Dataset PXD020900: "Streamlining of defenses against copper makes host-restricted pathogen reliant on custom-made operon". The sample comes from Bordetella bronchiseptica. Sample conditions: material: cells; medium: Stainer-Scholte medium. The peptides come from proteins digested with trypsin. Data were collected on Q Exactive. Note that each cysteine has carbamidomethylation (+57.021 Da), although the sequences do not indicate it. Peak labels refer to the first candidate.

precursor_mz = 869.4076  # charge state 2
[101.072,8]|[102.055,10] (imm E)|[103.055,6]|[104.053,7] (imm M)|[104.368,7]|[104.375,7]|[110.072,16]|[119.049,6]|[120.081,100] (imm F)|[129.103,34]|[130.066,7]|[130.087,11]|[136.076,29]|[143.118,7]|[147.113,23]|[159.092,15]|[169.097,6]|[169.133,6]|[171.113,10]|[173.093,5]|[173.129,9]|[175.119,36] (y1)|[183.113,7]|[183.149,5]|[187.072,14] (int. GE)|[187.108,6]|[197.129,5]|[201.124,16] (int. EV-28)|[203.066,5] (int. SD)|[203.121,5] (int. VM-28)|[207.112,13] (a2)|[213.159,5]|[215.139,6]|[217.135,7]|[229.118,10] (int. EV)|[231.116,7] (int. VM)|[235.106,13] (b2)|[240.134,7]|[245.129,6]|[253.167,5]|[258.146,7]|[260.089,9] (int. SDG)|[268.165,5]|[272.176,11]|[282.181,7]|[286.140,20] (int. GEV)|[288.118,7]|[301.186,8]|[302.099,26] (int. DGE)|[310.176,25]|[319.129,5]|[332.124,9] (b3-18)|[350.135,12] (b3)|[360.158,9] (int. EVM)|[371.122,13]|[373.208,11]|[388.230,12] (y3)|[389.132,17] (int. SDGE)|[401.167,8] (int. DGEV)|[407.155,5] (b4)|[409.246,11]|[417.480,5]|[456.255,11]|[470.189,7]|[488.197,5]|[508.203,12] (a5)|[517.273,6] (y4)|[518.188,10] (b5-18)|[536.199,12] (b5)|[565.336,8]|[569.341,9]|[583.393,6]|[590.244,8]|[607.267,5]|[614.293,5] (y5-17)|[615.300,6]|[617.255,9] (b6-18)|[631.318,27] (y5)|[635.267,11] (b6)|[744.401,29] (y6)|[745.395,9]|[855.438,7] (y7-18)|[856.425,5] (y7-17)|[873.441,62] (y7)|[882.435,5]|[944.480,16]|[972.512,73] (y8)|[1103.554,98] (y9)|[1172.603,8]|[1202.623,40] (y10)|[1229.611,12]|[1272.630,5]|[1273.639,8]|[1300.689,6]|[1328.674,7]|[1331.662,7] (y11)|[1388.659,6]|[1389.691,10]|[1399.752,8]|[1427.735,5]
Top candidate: FSDGEVMVEINENVR
Match probability: 99%
Mods: none
Theoretical neutral mass: 1736.8039 Da
Intensity explained: 58%
Backbone bonds with an ion: 12 of 14
Protein: Ribose-phosphate pyrophosphokinase (prs, Q7WNY4)
Location: 31-45